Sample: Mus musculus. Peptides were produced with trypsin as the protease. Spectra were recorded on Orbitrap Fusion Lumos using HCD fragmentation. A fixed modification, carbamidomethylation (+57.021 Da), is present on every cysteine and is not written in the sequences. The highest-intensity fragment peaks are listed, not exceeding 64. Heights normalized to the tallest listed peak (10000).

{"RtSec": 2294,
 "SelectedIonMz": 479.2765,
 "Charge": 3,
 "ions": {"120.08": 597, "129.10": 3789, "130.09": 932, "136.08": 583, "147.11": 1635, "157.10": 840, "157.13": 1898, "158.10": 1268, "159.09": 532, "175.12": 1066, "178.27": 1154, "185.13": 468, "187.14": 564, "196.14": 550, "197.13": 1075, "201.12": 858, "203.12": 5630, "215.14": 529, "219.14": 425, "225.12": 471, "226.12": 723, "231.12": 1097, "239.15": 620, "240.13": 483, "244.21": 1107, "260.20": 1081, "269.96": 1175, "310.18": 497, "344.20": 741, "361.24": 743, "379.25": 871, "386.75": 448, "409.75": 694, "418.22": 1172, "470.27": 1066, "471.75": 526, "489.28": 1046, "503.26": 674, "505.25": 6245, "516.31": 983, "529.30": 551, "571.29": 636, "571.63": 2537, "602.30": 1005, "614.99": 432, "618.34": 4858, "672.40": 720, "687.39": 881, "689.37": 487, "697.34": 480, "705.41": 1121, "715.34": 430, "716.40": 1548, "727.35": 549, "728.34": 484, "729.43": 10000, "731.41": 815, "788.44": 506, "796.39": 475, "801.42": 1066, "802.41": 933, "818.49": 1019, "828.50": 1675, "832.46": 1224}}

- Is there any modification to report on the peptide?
  The answer is no.

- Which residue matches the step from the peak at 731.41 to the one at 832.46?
  The difference is 101.05, which corresponds to threonine (T), residue mass 101.05.

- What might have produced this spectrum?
  KIHPQTIISGWR
Certainty: confident, 99%

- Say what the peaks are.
  y1+: 175.12
y3+: 418.22
y4+: 505.25
y5+: 618.34
y6+: 731.41
y7+: 832.46
y9++: 529.30
b3+: 379.25
b6+: 705.41
b7+: 818.49
b7++: 409.75
b3-H2O+: 361.24
b6-H2O+: 687.39
b6-H2O++: 344.20
W immonium: 159.09
Likely interfering peptide: MVGGVLVER, charge 2, m/z 480.27; its peaks: b2+ 231.12, y4+ 516.31, y6+ 672.40, y7+ 729.43, y8+ 828.50